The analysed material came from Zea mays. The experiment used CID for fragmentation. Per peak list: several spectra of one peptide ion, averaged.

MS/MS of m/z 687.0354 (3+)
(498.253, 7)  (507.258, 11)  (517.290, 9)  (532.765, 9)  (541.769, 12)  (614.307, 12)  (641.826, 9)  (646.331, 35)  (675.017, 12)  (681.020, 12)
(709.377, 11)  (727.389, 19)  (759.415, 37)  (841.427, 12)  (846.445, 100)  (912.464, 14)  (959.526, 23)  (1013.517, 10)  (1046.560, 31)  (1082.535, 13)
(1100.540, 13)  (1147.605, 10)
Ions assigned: 498.25 (b9-H2O(2+)) | 507.26 (b9(2+)) | 517.29 (y4) | 541.77 (b10-H2O(2+)) | 614.31 (b5) | 641.83 (b12-H2O(2+)) | 646.33 (y5) | 681.02 (precursor-H2O(3+)) | 709.38 (b6-H2O) | 727.39 (b6) | 759.42 (y6) | 841.43 (b7) | 846.45 (y7) | 912.46 (b8) | 959.53 (y8) | 1013.52 (b9) | 1046.56 (y9) | 1082.54 (b10-H2O) | 1100.54 (b10) | 1147.61 (y10)
Peptide call: EKENLINATSISLEQLEK (near certain)
Molecular formula: C88H151N23O33
Monoisotopic mass: 2058.0845 Da
Residues the ladder does not order: E1-L5, Q15-K18